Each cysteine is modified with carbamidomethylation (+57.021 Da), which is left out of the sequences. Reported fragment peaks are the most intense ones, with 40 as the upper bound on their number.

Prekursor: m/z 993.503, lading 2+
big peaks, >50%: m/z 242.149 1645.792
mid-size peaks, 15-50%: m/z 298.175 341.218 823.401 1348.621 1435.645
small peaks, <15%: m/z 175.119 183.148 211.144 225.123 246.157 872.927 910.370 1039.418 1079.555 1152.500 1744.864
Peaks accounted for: 175.119 (y1 +R), 910.370 (y7), 1039.418 (y8 +E), 1152.500 (y9 +L), 1348.621 (y11 +PV), 1435.645 (y12 +S), 1645.792 (y14 +PI), 823.401 (y14++), 1744.864 (y15 +V), 872.927 (y15++), 242.149 (b2 +IQ), 341.218 (b3 +V), 225.123 (b2-NH3), 183.148 (int(PI-CO)), 211.144 (int(PI)), 298.175 (int(PIS))
Suggested sequence: IQVPISPVLEMTEVCDR (confident, 99%)
Formula: C85H144N22O28S2 | Theoretical neutral mass: 1984.9962 Da | Share of listed intensity explained: 98% | Bond coverage: 8 of 16 | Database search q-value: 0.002 | Stretches of unproven order: I1-Q2, P4-I5, P7-V8, M11-D16

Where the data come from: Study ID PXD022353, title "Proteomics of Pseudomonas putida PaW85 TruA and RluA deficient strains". Species sampled: Pseudomonas putida KT2440. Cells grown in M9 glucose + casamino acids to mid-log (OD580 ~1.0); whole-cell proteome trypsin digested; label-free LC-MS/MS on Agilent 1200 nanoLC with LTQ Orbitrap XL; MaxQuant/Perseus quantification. Sample details: strain: PaW85 (KT2440 isogenic); material: whole cells; genotype: rluA deletion; medium: M9 glucose + casamino acids; time: mid-log phase. The digesting enzyme was trypsin. Instrument = LTQ Orbitrap XL.